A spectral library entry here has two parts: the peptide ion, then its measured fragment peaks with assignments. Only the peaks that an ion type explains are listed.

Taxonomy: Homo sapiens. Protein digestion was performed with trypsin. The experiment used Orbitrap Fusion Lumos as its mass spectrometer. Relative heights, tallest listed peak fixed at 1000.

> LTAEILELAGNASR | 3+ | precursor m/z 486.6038
1. m/z=102.0544; I=108; ion=immonium E
2. m/z=175.1184; I=214; ion=y1
3. m/z=187.1432; I=73; ion=a2
4. m/z=197.1276; I=76; ion=b2-H2O
5. m/z=215.1387; I=112; ion=b2
6. m/z=227.1736; I=62; ion=IL internal
7. m/z=242.1493; I=109; ion=LAG internal
8. m/z=243.1329; I=70; ion=EI internal
9. m/z=262.1509; I=74; ion=y2
10. m/z=302.1339; I=62; ion=TAE internal
11. m/z=333.1884; I=79; ion=y3
12. m/z=397.2063; I=88; ion=b4-H2O
13. m/z=415.2188; I=240; ion=b4
14. m/z=447.2313; I=145; ion=y4
15. m/z=504.2509; I=1000; ion=y5
16. m/z=510.2917; I=83; ion=b5-H2O
17. m/z=528.2998; I=135; ion=b5
18. m/z=575.2862; I=703; ion=y6
19. m/z=623.3748; I=72; ion=b6-H2O
20. m/z=688.3722; I=224; ion=y7
21. m/z=752.4184; I=69; ion=b7-H2O
22. m/z=770.4194; I=253; ion=b7
23. m/z=817.4149; I=103; ion=y8
Confidence in the match: near certain